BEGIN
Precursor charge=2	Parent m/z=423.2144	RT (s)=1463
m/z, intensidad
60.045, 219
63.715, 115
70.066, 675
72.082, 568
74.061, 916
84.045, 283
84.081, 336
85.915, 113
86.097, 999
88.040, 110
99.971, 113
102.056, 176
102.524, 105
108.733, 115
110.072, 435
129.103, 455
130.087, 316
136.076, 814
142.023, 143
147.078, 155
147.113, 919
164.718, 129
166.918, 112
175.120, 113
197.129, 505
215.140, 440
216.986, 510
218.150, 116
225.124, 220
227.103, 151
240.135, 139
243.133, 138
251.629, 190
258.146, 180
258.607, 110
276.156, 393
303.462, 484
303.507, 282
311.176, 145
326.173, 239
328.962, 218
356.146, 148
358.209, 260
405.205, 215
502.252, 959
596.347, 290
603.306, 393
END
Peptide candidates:
* ELTPEEK (probable)
Elemental formula: C36H60N8O15
Calculated mass: 844.4178 Da
Mass error: -4.2 ppm
Intensity explained: 58%
Backbone bonds with an ion: 5 of 6
From protein: TBC1 domain family member 15 (Tbc1d15-17, Q9VPL5)
Protein positions: 689-695
Protein's organism: Drosophila melanogaster
Precursor neutral mass: 844.414 Da
Order taken from the database: E1-L2
Peak annotations:
mz,ion
70.066,P immonium
74.061,T immonium
84.045,E-H2O immonium
84.081,K-NH3 immonium
86.097,L/I immonium
102.056,a1
129.103,y1-H2O
130.087,y1-NH3
147.113,y1
215.140,a2
225.124,b2-H2O
227.103,internal PE
243.133,b2
251.629,y4(2+)
258.146,y2-H2O
276.156,y2
326.173,b3-H2O
356.146,internal PEE
405.205,y3
502.252,y4
603.306,y5

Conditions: Species sampled: Drosophila melanogaster. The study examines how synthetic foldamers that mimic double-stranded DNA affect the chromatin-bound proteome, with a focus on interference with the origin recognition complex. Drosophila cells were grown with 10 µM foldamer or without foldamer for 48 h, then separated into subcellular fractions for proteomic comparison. Protein cleavage by trypsin. Data were collected with HCD fragmentation on Q Exactive HF.